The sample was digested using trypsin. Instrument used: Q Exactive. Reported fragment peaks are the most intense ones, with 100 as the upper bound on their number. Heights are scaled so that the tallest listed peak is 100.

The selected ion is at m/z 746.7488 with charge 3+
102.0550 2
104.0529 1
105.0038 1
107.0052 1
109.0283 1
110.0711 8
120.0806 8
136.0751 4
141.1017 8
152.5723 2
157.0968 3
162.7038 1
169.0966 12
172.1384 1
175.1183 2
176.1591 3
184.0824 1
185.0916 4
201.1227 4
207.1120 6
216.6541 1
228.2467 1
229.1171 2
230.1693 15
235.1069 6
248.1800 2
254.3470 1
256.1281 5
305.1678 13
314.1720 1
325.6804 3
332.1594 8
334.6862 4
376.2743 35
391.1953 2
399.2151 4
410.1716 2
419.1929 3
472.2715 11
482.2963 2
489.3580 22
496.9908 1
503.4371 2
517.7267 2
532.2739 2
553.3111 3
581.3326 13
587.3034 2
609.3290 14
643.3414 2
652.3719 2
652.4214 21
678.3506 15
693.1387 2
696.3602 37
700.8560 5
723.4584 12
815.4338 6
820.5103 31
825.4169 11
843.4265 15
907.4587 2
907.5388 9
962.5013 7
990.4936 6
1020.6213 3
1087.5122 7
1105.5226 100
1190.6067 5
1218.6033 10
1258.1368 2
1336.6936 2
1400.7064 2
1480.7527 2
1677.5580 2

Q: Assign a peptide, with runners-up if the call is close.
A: [+229.1629]-NQHSFFDLLSPAYIK[+229.1629] (confidence 0.99)

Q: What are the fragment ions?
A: 1105.5226 -> b(7); 696.3602 -> b(4); 376.2743 -> y(1); 820.5103 -> y(5); 489.3580 -> y(2); 652.4214 -> y(3); 843.4265 -> b(5); 678.3506 -> b(4)-18; 230.1693 -> intact tag; 609.3290 -> b(3); 305.1678 -> b(3)^2+; 581.3326 -> a(3); 723.4584 -> y(4); 169.0966 -> internal-PA; 825.4169 -> b(5)-18; 472.2715 -> b(2); 1218.6033 -> b(8); 907.5388 -> y(6); 120.0806 -> immonium F; 110.0711 -> immonium H; 332.1594 -> internal-PAY; 141.1017 -> internal-PA-28; 1087.5122 -> b(7)-18; 962.5013 -> a(6); 815.4338 -> a(5); 990.4936 -> b(6); 207.1120 -> internal-SF-28; 235.1069 -> internal-SF; 256.1281 -> internal-SPA; 1190.6067 -> a(8); 700.8560 -> b(10)-18^2+; 201.1227 -> internal-LS; 136.0751 -> immonium Y; 185.0916 -> internal-SP; 1020.6213 -> y(7); 419.1929 -> internal-SPAY; 157.0968 -> internal-SP-28; 410.1716 -> internal-FFD; 1400.7064 -> b(10)-18; 229.1171 -> internal-DL

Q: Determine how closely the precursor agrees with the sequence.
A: Against the calculated m/z of 746.7490, the error is -0.2 ppm.